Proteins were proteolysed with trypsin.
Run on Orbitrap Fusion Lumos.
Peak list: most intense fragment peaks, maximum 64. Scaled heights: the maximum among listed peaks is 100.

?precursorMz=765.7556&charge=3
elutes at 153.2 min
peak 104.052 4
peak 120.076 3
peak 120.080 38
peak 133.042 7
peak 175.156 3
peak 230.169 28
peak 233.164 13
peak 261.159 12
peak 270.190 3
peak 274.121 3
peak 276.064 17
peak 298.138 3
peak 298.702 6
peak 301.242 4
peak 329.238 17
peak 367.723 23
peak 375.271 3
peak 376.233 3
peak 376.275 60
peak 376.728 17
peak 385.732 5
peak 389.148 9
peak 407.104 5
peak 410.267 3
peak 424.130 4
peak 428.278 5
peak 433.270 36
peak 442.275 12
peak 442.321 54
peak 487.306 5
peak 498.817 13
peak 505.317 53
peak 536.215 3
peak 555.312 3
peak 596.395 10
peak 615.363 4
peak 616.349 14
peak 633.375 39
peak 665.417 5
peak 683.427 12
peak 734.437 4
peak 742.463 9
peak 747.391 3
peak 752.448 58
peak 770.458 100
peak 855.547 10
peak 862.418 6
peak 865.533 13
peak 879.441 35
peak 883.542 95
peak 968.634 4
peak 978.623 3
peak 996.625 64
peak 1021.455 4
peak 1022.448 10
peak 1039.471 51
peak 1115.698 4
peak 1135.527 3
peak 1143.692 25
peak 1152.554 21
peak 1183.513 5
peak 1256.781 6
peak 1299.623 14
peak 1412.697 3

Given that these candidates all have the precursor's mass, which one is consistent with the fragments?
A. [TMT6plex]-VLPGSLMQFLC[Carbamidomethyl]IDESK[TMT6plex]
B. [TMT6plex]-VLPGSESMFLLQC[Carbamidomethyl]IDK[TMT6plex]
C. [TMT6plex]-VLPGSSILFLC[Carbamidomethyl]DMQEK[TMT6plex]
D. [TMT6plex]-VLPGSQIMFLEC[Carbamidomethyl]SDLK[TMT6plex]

C; [TMT6plex]-VLPGSSILFLC[Carbamidomethyl]DMQEK[TMT6plex].

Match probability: 0.99
Fragment matches:
104.052,imm(M)
120.080,imm(F)
133.042,imm(C(cam))
230.169,cleaved tag
233.164,internal LF-CO
261.159,internal LF
274.121,internal LC[Carbamidomethyl]
276.064,internal C[Carbamidomethyl]D
301.242,a1
329.238,b1
376.275,y1
389.148,internal LC[Carbamidomethyl]D
407.104,internal C[Carbamidomethyl]DM
442.321,b2
487.306,y2-H2O
505.317,y2
536.215,internal FLC[Carbamidomethyl]D
555.312,internal PGSSIL
596.395,b4
615.363,y3-H2O
616.349,y3-NH3
633.375,y3
665.417,b5-H2O
683.427,b5
742.463,a6
747.391,y4-NH3
752.448,b6-H2O
770.458,b6
855.547,a7
862.418,y5-NH3
865.533,b7-H2O
879.441,y5
883.542,b7
968.634,a8
978.623,b8-H2O
996.625,b8
1021.455,y6-H2O
1022.448,y6-NH3
1039.471,y6
1115.698,a9
1135.527,y7-NH3
1143.692,b9
1152.554,y7
1256.781,b10
1299.623,y8
1412.697,y9